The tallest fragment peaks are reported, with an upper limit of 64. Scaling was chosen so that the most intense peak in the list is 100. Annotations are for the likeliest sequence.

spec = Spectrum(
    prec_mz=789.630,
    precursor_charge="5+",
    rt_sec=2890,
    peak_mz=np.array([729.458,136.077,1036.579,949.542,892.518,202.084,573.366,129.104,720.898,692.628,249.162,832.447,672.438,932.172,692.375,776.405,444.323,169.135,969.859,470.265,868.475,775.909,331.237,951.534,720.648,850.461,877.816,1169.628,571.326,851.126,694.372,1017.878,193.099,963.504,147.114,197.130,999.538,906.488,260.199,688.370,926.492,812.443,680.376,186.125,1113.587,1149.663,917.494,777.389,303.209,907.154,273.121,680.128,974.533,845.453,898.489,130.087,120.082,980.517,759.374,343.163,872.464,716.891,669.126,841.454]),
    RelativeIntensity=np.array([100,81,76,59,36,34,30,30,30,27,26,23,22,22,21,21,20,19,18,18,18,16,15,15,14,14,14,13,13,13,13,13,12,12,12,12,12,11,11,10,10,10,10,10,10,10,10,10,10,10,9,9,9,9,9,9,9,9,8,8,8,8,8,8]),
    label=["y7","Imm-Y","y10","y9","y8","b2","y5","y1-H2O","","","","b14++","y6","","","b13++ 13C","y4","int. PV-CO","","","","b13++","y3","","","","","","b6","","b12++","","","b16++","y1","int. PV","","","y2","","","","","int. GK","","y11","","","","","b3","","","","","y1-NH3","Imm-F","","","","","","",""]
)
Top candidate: SNAGKINYVFRHYIFN(+0.98)PRKEPVYLSGYGVELAIK (prob. 95%)
PTMs: deamidation on N16; Formula: C185H279N47O49; Intensity explained: 59%; Backbone bonds with an ion: 18 of 33; Organism: Homo sapiens; Observed mass: 3943.114 Da

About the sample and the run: The biological material was derived from Homo sapiens. Digestion of the proteins employed trypsin. Peptides were fragmented with HCD.